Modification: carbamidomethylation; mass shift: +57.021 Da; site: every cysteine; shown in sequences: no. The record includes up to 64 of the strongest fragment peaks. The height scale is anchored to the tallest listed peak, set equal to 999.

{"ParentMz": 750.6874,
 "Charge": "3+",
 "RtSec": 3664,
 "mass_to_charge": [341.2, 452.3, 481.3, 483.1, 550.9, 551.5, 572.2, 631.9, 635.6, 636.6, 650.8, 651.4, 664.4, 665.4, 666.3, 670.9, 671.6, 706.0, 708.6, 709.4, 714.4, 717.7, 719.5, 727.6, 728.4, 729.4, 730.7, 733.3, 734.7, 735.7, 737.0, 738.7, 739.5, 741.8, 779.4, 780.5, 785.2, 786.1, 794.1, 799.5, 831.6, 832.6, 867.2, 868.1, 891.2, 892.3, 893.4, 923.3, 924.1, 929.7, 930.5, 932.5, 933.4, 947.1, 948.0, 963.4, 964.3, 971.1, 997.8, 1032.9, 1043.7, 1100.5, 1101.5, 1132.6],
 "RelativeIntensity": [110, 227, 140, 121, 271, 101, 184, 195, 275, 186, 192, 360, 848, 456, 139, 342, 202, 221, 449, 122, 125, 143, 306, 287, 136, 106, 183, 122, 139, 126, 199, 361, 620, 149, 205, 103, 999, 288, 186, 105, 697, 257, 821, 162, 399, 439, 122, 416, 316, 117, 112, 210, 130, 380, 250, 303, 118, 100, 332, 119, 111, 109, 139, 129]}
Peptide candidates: {"QGATCAFVDAEHALDPDYAAK": "99%"}
Molecular formula: C97H144N26O34S
Matched intensity: 44%
Bonds covered: 13 of 20
Order not shown by the fragments: Q1-G2, F7-V8, A10-E11, P16-D17, Y18-K21
Assigned peaks: y4 at 452.3, y6 at 664.4, y7 at 779.4, y8 at 892.3, y9 at 963.4, y10 at 1100.5, y10^2 at 550.9, y12^2 at 650.8, y13^2 at 708.6, y15^2 at 831.6, y16^2 at 867.2, y17^2 at 947.1, y17^3 at 631.9, y18^2 at 997.8, y19^2 at 1032.9, b15^2 at 794.1, b6-17 at 572.2, b13-18^2 at 670.9, b20-18^2 at 1043.7, y6 M+1 at 665.4, y7 M+1 at 780.5, y8 M+1 at 893.4, y9 M+1 at 964.3

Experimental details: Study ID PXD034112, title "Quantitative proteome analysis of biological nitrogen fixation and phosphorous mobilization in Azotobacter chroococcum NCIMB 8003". Label-free quantitative proteomics of the free-living diazotroph Azotobacter chroococcum grown under nitrogen-fixing (diazotrophic) and/or phosphorus-mobilizing conditions. Cells were sampled at matched growth and consumption rates to compare proteome changes between conditions. The dataset was later reanalysed to test how statistical methods affect functional enrichment. Recorded for this sample: organism: Azotobacter chroococcum; strain: NCIMB 8003; material: cells. Digestion: trypsin. Setup: Orbitrap Fusion, CID. Fragment masses are of low resolution, good to about 0.5 m/z.